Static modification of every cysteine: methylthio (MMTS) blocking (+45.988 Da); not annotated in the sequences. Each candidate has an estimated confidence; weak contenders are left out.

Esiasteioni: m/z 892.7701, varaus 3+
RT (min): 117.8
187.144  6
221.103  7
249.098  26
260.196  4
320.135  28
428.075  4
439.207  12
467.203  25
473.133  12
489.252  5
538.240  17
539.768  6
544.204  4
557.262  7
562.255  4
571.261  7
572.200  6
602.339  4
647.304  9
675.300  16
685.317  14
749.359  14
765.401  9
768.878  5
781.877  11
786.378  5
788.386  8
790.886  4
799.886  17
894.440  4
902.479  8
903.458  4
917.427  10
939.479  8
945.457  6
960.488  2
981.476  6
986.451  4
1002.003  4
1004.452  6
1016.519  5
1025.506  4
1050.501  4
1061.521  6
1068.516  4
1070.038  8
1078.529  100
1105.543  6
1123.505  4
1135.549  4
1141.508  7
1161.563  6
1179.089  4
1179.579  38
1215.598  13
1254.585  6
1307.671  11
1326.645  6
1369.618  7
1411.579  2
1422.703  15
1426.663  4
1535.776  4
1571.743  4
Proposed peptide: [Gln->pyro-Glu]-QHAFAHIESHLDKTPSEYIQWR
Probability: 99%
Chemical formula: C122H174N34O35; Explained intensity: 77%; Cleavages seen: 18 of 21; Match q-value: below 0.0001; Precursor neutral mass: 2675.288 Da; Residues whose order the peaks leave open: Q1-H2, Q20-R22
Interpreted peaks:
mz,ion
221.103,a2
249.098,b2
320.135,b3
439.207,y6-NH3(2+)
467.203,b4
489.252,y3
538.240,b5
539.768,y8(2+)
562.255,b10-H2O(2+)
571.261,b10(2+)
602.339,y4
647.304,a6
675.300,b6
685.317,b12(2+)
749.359,b13(2+)
765.401,y5
788.386,b7
790.886,b14-H2O(2+)
799.886,b14(2+)
894.440,y6
917.427,b8
981.476,y7
986.451,b9-H2O
1004.452,b9
1061.521,y8-NH3
1070.038,y17(2+)
1078.529,y8
1105.543,y18(2+)
1123.505,b10-H2O
1141.508,b10
1161.563,y9-H2O
1179.089,y19(2+)
1179.579,y9
1254.585,b11
1307.671,y10
1369.618,b12
1422.703,y11
1535.776,y12

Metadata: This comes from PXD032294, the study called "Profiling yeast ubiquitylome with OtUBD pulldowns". The sample derives from Saccharomyces cerevisiae. Sample details: material: whole cell lysate, affinity pulldown eluate; medium: YPD; time: mid-exponential phase. The proteins underwent trypsin digestion. The experiment used Q Exactive as its mass spectrometer.